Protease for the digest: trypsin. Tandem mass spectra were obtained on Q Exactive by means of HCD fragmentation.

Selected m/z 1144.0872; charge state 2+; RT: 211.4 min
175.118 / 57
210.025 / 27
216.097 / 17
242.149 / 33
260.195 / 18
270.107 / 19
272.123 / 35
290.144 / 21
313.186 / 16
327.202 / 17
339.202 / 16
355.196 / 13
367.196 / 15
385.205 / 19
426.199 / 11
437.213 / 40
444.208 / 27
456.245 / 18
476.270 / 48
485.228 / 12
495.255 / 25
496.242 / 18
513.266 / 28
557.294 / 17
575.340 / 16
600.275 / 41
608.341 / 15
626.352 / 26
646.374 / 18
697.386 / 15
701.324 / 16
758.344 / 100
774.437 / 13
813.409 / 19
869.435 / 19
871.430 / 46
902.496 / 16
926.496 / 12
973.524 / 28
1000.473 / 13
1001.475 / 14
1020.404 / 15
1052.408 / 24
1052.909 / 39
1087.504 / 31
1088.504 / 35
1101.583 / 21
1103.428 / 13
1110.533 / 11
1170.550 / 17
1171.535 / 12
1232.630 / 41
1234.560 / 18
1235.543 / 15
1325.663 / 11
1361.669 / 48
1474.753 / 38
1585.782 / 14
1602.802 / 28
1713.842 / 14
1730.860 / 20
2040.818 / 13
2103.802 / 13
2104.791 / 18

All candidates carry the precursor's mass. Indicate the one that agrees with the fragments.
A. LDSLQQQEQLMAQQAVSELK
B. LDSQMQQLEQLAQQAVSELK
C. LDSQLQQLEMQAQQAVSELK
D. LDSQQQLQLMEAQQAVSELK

Answer C: LDSQLQQLEMQAQQAVSELK.

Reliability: 99%
Peak identities:
260.195,y2
426.199,b4-H2O
444.208,b4
476.270,y4
557.294,b5
575.340,y5
646.374,y6
774.437,y7
813.409,b7
902.496,y8
926.496,b8
973.524,y9
1101.583,y10
1232.630,y11
1361.669,y12
1474.753,y13
1585.782,y14-NH3
1602.802,y14
1713.842,y15-NH3
1730.860,y15